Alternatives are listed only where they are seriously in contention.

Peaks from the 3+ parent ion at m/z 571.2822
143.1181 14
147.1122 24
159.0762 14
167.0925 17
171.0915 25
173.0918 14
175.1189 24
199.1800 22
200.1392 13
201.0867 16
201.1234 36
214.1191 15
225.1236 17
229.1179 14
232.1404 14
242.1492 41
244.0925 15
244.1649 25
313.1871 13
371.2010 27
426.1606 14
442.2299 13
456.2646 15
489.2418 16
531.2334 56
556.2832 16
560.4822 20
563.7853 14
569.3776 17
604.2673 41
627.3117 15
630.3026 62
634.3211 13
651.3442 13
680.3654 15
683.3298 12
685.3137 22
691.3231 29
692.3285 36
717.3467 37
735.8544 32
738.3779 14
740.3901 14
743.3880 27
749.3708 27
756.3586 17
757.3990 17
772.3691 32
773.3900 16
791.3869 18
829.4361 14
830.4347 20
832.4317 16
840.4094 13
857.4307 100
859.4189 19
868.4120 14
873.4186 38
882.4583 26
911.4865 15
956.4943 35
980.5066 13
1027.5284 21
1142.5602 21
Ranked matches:
* LQAQ(+0.98)QDAVNIVC(+57.02)HSK | 75%
* LQAQQ(+0.98)DAVNIVC(+57.02)HSK | 15%
From protein: 26S proteasome non-ATPase regulatory subunit 4 (PSMD4, P55036) | Residues: 26-40 | Taxon: Homo sapiens
Labelled peaks for the leading candidate:
147.1122: y1
371.2010: y3
531.2334: y4
630.3026: y5
743.3880: y6
857.4307: y7
956.4943: y8
1027.5284: y9
1142.5602: y10
735.8544: y13++
242.1492: b2
313.1871: b3
442.2299: b4
685.3137: b6
756.3586: b7
840.4094: y7-NH3
691.3231: y12-H2O++
225.1236: b2-NH3
173.0918: int AQ(+0.98)-CO
201.0867: int AQ(+0.98)
214.1191: int VN
244.0925: int QD

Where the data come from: The biological source of the sample is Homo sapiens. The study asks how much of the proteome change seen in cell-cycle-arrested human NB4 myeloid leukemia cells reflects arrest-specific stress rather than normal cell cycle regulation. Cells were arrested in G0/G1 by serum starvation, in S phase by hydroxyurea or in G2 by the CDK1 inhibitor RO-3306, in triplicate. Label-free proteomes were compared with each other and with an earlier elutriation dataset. Sample conditions: strain: NB4; material: cells; medium: RPMI-1640; method: label-free nanoLC-MS/MS, Q Exactive, Top10 HCD. Digestion enzyme: trypsin. Which fragmentation method? HCD.